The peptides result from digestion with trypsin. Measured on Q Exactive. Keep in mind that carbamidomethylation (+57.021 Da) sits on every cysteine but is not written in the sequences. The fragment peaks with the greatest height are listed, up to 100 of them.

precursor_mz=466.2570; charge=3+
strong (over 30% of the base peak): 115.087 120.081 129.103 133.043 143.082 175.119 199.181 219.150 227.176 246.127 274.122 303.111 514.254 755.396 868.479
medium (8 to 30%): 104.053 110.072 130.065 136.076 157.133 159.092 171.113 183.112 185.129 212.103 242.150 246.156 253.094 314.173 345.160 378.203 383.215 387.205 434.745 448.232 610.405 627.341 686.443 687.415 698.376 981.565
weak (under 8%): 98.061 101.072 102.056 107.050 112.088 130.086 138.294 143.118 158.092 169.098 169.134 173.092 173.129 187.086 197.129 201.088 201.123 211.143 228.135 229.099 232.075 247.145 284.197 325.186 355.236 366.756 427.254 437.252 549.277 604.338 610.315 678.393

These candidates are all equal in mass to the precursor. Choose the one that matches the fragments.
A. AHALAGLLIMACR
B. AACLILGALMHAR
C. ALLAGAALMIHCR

B - AACLILGALMHAR.

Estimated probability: 99%
Fragment matches: M immonium 104.05 | H immonium 110.07 | R-NH3 immonium 112.09 | a2 115.09 | C(cam) immonium 133.04 | b2 143.08 | y1-NH3 158.09 | y1 175.12 | LGA internal 242.15 | y2 246.16 | ILG internal 284.20 | b3 303.11 | y5(2+) 314.17 | ACL internal 345.16 | ILGA internal 355.24 | y7(2+) 378.20 | y3 383.22 | CLI internal 387.21 | y8(2+) 434.75 | y4 514.25 | y5-NH3 610.32 | y5 627.34 | y6 698.38 | y7 755.40 | y8 868.48 | y9 981.57